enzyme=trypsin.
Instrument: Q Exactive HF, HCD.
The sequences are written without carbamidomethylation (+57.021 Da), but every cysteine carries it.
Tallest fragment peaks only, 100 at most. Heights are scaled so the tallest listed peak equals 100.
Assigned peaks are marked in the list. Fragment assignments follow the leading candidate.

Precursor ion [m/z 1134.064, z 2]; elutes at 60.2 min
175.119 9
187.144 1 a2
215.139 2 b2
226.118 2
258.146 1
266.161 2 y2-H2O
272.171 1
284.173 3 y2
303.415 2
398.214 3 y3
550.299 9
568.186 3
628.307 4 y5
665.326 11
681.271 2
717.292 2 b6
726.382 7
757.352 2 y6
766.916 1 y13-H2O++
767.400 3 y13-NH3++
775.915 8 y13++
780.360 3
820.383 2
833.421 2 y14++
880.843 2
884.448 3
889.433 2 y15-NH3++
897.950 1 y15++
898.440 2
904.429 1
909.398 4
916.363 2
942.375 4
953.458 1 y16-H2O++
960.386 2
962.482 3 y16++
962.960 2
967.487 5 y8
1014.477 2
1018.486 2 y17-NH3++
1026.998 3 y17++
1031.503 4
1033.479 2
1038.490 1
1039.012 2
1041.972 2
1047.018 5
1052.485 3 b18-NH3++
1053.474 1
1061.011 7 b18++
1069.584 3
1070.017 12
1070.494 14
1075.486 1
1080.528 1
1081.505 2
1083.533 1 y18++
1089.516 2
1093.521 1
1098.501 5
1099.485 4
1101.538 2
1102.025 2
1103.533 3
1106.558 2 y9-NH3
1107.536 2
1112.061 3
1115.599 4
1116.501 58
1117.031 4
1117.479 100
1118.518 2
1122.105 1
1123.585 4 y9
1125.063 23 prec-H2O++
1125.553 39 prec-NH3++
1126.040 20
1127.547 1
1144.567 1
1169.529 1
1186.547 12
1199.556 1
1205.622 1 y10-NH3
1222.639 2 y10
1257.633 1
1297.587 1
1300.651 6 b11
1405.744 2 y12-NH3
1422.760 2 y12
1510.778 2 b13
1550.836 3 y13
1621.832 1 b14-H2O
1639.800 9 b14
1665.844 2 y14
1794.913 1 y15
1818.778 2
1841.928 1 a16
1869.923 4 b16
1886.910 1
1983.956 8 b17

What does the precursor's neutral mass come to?
The m/z less the proton mass (1.00728), all multiplied by 2, is 2266.113 Da.

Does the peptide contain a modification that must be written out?
No.

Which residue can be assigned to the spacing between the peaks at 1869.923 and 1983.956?
The gap amounts to 114.033; the matching residue is asparagine (N) at residue mass 114.043.

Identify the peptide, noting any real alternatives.
  TLEEEDQSIVRPLETENHK (confident, 99%)